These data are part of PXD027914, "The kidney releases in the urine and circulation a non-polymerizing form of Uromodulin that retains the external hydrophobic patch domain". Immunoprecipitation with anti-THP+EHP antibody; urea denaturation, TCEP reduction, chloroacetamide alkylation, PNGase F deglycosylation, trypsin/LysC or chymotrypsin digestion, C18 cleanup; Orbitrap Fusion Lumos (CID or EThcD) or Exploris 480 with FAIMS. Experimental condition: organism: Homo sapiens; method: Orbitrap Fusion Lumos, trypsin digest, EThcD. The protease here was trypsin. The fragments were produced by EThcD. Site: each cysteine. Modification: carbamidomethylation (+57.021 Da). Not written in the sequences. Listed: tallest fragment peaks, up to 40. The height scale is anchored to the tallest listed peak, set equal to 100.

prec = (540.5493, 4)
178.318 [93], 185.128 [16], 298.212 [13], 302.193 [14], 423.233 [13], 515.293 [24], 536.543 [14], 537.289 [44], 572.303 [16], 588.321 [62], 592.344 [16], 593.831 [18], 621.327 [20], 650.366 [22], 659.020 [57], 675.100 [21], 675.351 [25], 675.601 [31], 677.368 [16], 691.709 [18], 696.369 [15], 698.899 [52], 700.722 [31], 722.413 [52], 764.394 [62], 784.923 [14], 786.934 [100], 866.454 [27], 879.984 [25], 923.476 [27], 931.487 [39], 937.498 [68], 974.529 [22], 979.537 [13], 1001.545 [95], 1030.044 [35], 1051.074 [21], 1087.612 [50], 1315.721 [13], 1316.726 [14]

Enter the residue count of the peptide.
Length: 19 residues.

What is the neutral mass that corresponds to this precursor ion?
In daltons, 2158.168, from (m/z − 1.00728) × 4.

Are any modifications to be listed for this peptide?
The answer is no.

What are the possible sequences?
ALLNYDGLPLDIKESVDKR (prob. 99%)

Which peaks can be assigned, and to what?
185.128 b2, 298.212 b3, 423.233 z7(2+), 537.289 z9(2+), 588.321 z5, 592.344 c5, 593.831 z10(2+), 621.327 y16(3+), 650.366 y11(2+), 659.020 y17(3+), 698.899 z12(2+), 722.413 c13(2+), 764.394 c7, 784.923 z14(2+), 786.934 c14(2+), 866.454 z15(2+), 879.984 c16(2+), 923.476 z16(2+), 931.487 y16(2+), 937.498 c17(2+), 974.529 c9, 1001.545 c18(2+), 1087.612 c10, 1315.721 c12, 1316.726 c12 iso1

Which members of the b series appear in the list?
b2 and b3.

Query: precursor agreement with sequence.
m/z calculated: 540.5481. Resulting error: +2.2 ppm.